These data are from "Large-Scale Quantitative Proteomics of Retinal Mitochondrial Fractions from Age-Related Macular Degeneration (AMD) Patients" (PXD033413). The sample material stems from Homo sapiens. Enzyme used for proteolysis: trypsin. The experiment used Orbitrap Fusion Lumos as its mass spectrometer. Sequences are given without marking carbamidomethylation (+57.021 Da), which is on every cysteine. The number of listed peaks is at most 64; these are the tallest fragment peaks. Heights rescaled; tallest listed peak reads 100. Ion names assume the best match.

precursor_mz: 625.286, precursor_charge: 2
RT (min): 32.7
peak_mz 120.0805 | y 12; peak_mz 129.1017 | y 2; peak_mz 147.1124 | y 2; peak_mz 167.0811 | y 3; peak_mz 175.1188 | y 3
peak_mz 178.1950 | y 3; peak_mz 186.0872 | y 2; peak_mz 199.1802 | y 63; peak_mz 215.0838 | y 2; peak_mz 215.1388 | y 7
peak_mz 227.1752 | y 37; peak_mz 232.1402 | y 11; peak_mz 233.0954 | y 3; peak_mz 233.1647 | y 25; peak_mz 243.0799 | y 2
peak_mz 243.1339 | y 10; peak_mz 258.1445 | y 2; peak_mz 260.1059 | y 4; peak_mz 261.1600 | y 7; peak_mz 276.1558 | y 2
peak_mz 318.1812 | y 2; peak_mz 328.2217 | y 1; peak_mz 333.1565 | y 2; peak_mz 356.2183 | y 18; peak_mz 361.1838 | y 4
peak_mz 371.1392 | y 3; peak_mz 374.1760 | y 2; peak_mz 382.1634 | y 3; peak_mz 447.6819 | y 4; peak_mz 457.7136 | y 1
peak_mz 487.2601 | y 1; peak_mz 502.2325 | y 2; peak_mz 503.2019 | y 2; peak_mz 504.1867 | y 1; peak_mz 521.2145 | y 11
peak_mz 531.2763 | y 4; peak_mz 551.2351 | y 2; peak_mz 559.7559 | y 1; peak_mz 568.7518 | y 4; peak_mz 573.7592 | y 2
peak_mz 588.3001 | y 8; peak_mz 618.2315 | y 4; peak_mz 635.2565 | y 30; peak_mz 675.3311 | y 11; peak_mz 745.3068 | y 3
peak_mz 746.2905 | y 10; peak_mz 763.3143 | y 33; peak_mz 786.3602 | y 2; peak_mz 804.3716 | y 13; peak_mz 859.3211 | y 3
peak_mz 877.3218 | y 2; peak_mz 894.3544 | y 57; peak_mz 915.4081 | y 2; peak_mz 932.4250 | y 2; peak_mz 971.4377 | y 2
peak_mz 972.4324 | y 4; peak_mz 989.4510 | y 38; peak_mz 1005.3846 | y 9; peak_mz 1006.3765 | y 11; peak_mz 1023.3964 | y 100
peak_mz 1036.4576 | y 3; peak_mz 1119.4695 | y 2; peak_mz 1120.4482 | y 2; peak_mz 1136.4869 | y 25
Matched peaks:
y(1)+	175.12
y(2)+	232.14
y(3)+	361.18
y(4)+	521.21
y(5)+	635.26
y(6)+	763.31
y(6)++	382.16
y(7)+	894.35
y(7)++	447.68
y(8)+	1023.40
y(9)+	1136.49
y(9)++	568.75
b(2)+	227.18
b(3)+	356.22
b(4)+	487.26
y(4)-H2O+	503.20
y(4)-NH3+	504.19
y(5)-NH3+	618.23
y(6)-H2O+	745.31
y(6)-NH3+	746.29
y(7)-NH3+	877.32
y(8)-H2O+	1005.38
y(8)-NH3+	1006.38
y(9)-NH3+	1119.47
a(2)+	199.18
a(3)+	328.22
int(LE-CO)	215.14
int(LE)	243.13
int(MQ)	260.11
int(LEM)	374.18
int(LEMQ)	502.23
Suggested sequence: ILEMQNCEGR
Estimated confidence: 99%
Lower-ranked matches: none found
Formula: C49H84N16O18S2
Theoretical neutral mass: 1248.5591 Da
Share of listed intensity explained: 74%
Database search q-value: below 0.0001
Protein's organism: Homo sapiens
Neutral mass: 1248.557 Da
Probable second peptide in the scan: LFGQESGPSAEK (2+, m/z 625.31): y(1)+ 147.11, b(2)+ 261.16, y(2)+ 276.16, b(3)+ 318.18, y(5)+ 531.28, y(6)+ 588.30, y(7)+ 675.33, y(8)+ 804.37, y(10)+ 989.45